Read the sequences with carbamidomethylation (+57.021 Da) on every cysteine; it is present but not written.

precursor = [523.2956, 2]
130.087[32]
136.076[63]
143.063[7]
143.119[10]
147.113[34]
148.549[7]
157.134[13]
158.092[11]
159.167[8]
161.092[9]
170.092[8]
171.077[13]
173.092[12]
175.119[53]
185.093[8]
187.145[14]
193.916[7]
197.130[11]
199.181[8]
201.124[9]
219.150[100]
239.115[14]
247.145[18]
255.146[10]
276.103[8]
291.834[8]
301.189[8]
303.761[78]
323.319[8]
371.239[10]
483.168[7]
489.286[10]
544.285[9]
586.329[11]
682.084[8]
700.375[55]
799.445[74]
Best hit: FVVNTNVPR (confident, 99%)
Formula: C47H76N14O13
Calculated monoisotopic mass: 1044.5716 Da
Precursor mass error: +4.8 ppm
Matched intensity: 46%
Bonds covered: 5 of 8
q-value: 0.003
Protein's organism: Equus caballus
Fragment ions: 158.092 y1-NH3, 175.119 y1, 197.130 VP internal, 219.150 a2, 247.145 b2, 255.146 y2-NH3, 371.239 y3, 586.329 y5, 700.375 y6, 799.445 y7

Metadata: The specimen is from Equus caballus. Sample details: material: dental pulp of cheek tooth; extract: guanidine hydrochloride extract. The proteins were cleaved with trypsin. Acquisition was done on Q Exactive HF.